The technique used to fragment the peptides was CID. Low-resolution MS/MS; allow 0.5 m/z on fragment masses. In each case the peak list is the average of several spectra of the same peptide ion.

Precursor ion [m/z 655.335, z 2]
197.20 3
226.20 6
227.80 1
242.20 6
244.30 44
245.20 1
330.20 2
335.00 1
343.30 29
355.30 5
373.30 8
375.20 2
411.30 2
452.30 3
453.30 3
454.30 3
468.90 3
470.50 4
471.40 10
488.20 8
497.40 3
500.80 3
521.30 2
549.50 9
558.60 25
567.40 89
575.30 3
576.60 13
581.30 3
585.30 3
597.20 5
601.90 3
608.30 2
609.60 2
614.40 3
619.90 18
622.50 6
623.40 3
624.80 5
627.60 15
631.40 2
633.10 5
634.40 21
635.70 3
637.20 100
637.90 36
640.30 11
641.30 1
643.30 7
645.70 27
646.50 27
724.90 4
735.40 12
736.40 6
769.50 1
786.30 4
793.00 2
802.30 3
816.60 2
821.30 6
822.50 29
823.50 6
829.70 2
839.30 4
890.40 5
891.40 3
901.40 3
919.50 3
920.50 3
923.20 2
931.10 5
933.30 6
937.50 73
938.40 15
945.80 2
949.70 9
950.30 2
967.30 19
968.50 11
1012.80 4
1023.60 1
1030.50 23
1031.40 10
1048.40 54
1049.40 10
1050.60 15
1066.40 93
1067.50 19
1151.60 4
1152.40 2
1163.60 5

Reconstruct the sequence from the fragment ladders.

The precursor at m/z 655.335, charge 2+, has a neutral mass of 1308.655 Da.

y ladder as read from the C-terminus, with water plus a proton (19.018) as the base:
y2 244.30: +225.28 = tentatively K/Q + P, order unknown
y3 343.30: +99.00 = V
y4 471.40: +128.10 = K/Q
y5 634.40: +163.00 = Y
y6 735.40: +101.00 = T
y7 822.50: +87.10 = S
y8 937.50: +115.00 = D
y9 1050.60: +113.10 = L/I
y10 1151.60: +101.00 = T
Step from the last y ion to MH+: 158.06 = tentatively A + S, or G + T, order unknown

Reading from the N-terminal end, the b series starts at a proton (1.007):
b ion 373.30: +372.29 = tentatively W + W
b ion 488.20: +114.90 = D
b ion 575.30: +87.10 = S
b ion 839.30: +264.00 = tentatively T + Y, order unknown
b ion 1066.40: +227.10 = tentatively A + R, or K/Q + V, or L/I + N, order unknown
b ion 1163.60: +97.20 = P
Between the last b ion and the whole peptide (MH+ - H2O): 128.05 = K/Q

Result: {158.06}TLDSTY(K/Q)VP(K/Q), incomplete where a mass is shown. Each L may be isoleucine.

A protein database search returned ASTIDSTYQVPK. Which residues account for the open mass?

AS accounts for the 158.06 gap (calc. 158.069).
The whole peptide comes to 1308.656 Da, against 1308.655 measured.

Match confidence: almost certain
Identified fragments: 226.20 [y2-H2O+] | 242.20 [b3-H2O+] | 244.30 [y2+] | 343.30 [y3+] | 355.30 [b4-H2O+] | 373.30 [b4+] | 454.30 [y4-NH3+] | 471.40 [y4+] | 488.20 [b5+] | 567.40 [y10-H2O++] | 575.30 [b6+] | 576.60 [y10++] | 619.90 [y11++] | 634.40 [y5+] | 735.40 [y6+] | 736.40 [y6+ isotope] | 822.50 [y7+] | 823.50 [y7+ isotope] | 839.30 [b8+] | 919.50 [y8-H2O+] | 937.50 [y8+] | 938.40 [y8+ isotope] | 1050.60 [y9+] | 1066.40 [b10+] | 1067.50 [b10+ isotope] | 1151.60 [y10+] | 1152.40 [y10+ isotope] | 1163.60 [b11+]